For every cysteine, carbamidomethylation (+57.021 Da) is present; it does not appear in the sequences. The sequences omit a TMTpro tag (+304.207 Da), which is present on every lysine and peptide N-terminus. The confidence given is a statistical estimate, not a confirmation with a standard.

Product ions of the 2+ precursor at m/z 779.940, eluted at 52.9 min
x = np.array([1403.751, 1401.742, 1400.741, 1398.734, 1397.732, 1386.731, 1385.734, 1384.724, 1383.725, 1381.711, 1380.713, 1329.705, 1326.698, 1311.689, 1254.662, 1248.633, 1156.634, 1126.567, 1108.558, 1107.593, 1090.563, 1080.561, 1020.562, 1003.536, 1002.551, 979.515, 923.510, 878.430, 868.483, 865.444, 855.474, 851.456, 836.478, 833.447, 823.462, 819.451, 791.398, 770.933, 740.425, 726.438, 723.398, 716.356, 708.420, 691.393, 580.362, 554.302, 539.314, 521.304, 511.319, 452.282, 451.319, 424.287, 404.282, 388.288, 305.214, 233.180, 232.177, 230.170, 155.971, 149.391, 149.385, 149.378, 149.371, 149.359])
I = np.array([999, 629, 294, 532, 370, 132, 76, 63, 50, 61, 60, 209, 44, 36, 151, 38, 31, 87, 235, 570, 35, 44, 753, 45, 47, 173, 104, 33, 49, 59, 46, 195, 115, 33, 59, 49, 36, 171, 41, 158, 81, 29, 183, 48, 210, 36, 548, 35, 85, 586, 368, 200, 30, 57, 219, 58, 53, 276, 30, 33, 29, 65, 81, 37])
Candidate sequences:
1. FSPSQQEK, 99%
Theoretical neutral mass: 1557.8648 Da | Matched intensity: 50% | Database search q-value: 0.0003 | Protein: GTPase-activating protein and VPS9 domain-containing protein 1 (GAPVD1, Q14C86) | Protein positions: 226-233 | Order taken from the database: none
Peak identities:
305.214,intact tag
424.287,a1
451.319,y1
452.282,b1
511.319,a2
521.304,b2-18
539.314,b2
554.302,y7^2+
580.362,y2
691.393,y3-17
708.420,y3
723.398,b4
770.933,precursor-18^2+
819.451,y4-17
823.462,a5
833.447,b5-18
836.478,y4
851.456,b5
923.510,y5
979.515,b6
1002.551,y6-18
1003.536,y6-17
1020.562,y6
1080.561,a7
1107.593,y7
1108.558,b7

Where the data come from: Organism(s): Homo sapiens. Sample details: strain: GSC456; material: glioblastoma stem cells; health: glioblastoma; fraction: 04. Proteolysis: trypsin. Measured on Orbitrap Fusion Lumos (HCD).